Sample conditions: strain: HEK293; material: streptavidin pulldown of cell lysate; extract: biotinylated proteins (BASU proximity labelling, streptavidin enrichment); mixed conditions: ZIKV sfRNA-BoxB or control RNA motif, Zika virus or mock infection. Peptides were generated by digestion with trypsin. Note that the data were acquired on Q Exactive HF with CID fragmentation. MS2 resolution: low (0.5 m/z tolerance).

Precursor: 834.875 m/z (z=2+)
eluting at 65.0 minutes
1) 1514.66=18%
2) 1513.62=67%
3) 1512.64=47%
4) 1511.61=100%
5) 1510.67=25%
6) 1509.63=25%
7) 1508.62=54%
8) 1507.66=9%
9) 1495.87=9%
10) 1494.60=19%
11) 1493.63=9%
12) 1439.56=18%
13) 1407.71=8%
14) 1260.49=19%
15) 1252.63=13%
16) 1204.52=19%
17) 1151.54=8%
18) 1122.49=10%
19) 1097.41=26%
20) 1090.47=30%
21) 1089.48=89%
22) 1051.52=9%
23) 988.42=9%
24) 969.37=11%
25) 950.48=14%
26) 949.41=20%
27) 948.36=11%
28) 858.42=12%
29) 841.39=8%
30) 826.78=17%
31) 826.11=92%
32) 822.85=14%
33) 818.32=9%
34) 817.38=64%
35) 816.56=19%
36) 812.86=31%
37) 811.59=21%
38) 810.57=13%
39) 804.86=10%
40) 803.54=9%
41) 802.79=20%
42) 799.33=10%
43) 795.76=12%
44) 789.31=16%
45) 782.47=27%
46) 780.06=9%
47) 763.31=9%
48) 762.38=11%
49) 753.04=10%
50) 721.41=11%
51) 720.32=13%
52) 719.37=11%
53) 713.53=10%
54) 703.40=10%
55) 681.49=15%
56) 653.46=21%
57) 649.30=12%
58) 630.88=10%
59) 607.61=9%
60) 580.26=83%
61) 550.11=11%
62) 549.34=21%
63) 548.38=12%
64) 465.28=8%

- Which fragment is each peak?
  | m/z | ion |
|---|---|
| 988.42 | y7 |
| 1089.48 | y8 +T |
| 1204.52 | y9 +D |
| 465.28 | b1 +(tmtpro)-C(cam) |
| 580.26 | b2 +D |
| 841.39 | b4 +TC(cam) |
| 969.37 | b5 +Q |
| 1097.41 | b6 +Q |
| 1260.49 | b7 +Y |
| 1407.71 | b8 +F |
| 1494.60 | b9 +S |
| 826.11 | prec-18(2+) |
| 1090.47 | y8+i |

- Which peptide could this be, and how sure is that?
  (tmtpro)-C(cam)DTC(cam)QQYFSR (0.99)

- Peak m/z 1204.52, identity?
  The annotation at m/z 1204.52 is y9, which stands for the last 9 residues (DTCQQYFSR), charge 1+.

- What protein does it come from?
  Zinc finger protein 281 (ZNF281, Q9Y2X9), residues 347 to 356.